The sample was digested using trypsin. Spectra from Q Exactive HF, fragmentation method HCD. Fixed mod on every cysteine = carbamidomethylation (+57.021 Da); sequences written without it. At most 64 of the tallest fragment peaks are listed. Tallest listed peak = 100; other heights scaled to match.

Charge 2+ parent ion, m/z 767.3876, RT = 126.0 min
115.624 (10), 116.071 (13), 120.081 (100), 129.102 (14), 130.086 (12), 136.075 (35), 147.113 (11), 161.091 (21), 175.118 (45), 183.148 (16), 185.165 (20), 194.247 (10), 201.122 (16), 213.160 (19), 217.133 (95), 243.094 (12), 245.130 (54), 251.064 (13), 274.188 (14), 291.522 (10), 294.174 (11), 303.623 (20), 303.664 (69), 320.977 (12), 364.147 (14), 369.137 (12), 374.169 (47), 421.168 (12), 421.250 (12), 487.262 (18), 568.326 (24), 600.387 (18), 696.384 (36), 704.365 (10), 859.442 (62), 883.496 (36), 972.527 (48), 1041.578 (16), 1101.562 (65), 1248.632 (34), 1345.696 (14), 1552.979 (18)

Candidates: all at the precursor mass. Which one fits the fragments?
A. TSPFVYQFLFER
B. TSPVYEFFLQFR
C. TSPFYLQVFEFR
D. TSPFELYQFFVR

D fits best.

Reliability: firm
Labelled peaks:
* 120.08 = imm(F)
* 136.08 = imm(Y)
* 161.09 = a2
* 175.12 = y1
* 217.13 = internal PF-28
* 245.13 = internal PF
* 274.19 = y2
* 374.17 = internal PFE
* 421.25 = y3
* 568.33 = y4
* 696.38 = y5
* 859.44 = y6
* 972.53 = y7
* 1101.56 = y8
* 1248.63 = y9
* 1345.70 = y10